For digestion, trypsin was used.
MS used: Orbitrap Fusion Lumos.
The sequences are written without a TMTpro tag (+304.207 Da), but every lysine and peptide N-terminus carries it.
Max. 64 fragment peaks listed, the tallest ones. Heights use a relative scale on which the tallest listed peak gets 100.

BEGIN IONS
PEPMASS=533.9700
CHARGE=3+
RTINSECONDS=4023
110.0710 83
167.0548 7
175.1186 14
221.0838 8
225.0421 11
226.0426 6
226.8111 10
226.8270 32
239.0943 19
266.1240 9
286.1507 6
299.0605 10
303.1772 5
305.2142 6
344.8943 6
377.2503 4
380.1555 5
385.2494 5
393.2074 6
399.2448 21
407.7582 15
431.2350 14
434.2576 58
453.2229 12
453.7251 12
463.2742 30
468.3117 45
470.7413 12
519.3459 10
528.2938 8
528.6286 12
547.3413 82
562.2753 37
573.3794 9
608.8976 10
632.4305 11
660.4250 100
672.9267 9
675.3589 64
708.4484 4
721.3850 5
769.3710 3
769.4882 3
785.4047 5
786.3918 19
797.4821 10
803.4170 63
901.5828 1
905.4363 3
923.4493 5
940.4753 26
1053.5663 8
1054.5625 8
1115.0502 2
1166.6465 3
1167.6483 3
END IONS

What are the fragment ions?
110.0710 [imm(H)], 175.1186 [y1], 266.1240 [internal-HQ], 286.1507 [y2-NH3], 303.1772 [y2], 305.2142 [tag ion], 399.2448 [b4^2], 431.2350 [y3], 434.2576 [b1], 463.2742 [b5^2], 470.7413 [y7^2], 519.3459 [a2], 528.2938 [p-NH3^3], 528.6286 [p-NH3^3 M+1], 547.3413 [b2], 562.2753 [y4], 632.4305 [a3], 660.4250 [b3], 675.3589 [y5], 769.4882 [a4], 786.3918 [y6-NH3], 797.4821 [b4], 803.4170 [y6], 923.4493 [y7-NH3], 940.4753 [y7], 1053.5663 [y8], 1054.5625 [y8 M+1], 1166.6465 [y9], 1167.6483 [y9 M+1]

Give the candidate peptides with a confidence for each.
EILHQLMQQR
Confidence: near certain, 99%

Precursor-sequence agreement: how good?
Error -0.4 ppm vs. calculated m/z 533.9702.

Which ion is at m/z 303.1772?
m/z: 303.1772 | Ion: y2 | Description: the last 2 residues (QR), charge 1+